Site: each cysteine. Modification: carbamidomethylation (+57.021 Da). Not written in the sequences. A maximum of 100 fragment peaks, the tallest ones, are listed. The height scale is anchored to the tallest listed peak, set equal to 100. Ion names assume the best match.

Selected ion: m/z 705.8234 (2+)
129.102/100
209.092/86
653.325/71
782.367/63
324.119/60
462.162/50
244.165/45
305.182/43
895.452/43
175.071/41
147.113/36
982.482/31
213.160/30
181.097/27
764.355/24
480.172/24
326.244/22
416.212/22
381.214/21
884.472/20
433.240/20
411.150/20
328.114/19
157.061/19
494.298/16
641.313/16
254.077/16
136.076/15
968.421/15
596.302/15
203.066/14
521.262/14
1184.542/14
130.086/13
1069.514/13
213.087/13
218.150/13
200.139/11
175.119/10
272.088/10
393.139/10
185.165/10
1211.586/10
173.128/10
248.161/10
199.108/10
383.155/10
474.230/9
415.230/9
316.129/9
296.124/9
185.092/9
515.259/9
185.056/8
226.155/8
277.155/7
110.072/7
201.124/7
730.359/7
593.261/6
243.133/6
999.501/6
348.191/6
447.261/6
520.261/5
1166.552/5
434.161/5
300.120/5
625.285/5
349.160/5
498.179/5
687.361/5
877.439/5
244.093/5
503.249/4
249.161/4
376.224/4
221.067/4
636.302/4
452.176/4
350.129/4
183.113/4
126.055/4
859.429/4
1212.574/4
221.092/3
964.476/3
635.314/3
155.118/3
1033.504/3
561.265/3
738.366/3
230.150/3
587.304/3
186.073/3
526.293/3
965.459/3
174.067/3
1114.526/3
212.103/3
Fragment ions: 147.113 y1+ +K | 248.161 y2+ +T | 305.182 y3+ +G | 433.240 y4+ +Q | 596.302 y5+ +Y | 653.325 y6+ +G | 782.367 y7+ +E | 895.452 y8+ +L | 982.482 y9+ +S | 1069.514 y10+ +S | 1184.542 y11+ +D | 129.102 y1-H2O+ | 130.086 y1-NH3+ | 230.150 y2-H2O+ | 415.230 y4-H2O+ | 416.212 y4-NH3+ | 635.314 y6-H2O+ | 636.302 y6-NH3+ | 764.355 y7-H2O+ | 877.439 y8-H2O+ | 964.476 y9-H2O+ | 965.459 y9-NH3+ | 209.092 b2-H2O+ | 324.119 b3-H2O+ | 411.150 b4-H2O+ | 498.179 b5-H2O+ | 199.108 a2+ | 157.061 int SS-H2O | 173.128 int SL-CO | 175.071 int SS | 183.113 int SL-H2O | 185.056 int DS-H2O | 185.092 int PD-CO | 201.124 int SL | 203.066 int DS | 213.087 int PD | 221.092 int GY | 243.133 int LE | 300.120 int PDS | 136.076 imm. Y
Best match: EPDSSLEGYQGTK [high]
Calculated monoisotopic mass: 1409.6311 Da
Precursor error: +0.8 ppm
Stretches of unproven order: E1-P2

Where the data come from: The study's record names Spodoptera frugiperda and Trichoplusia ni. Recorded for this sample: strain: Sf21; material: cells; extract: tryptic peptides, high pH reversed-phase prefractionated; method: MaxQuant Andromeda peak list, HCD FTMS. Proteins were proteolysed with trypsin. Peaks come from MaxQuant's processed lists, in which most multiply charged fragments are given as 1+.